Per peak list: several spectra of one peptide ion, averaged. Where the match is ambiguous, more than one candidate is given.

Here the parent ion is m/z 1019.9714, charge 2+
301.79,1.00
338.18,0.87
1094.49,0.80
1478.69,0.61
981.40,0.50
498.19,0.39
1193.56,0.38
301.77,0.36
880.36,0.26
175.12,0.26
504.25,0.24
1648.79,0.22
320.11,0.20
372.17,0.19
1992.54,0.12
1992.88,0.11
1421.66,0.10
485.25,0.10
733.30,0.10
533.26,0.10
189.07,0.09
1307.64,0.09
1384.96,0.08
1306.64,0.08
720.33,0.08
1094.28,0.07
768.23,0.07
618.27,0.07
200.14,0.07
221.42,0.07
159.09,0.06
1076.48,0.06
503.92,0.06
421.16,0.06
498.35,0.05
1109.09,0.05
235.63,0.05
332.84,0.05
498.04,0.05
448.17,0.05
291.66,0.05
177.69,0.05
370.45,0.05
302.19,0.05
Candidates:
1. MGMAGLGDLVLTC[Carbamidomethyl]TDNQSR (0.99)
Mods: carbamidomethylation on C13
Calculated monoisotopic mass: 2037.9282 Da
Matched intensity: 50%
Bonds covered: 14 of 18
Ion assignments:
175.12	y1
189.07	b2
320.11	b3
448.17	b5
504.25	y4
618.27	b7
720.33	y6
733.30	b8
880.36	y7
981.40	y8
1076.48	y9-H2O
1094.49	y9
1193.56	y10
1306.64	y11
1307.64	y11 iso1
1421.66	y12
1478.69	y13
1648.79	y15

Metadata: Species: Escherichia coli. Fragmentation technique: HCD.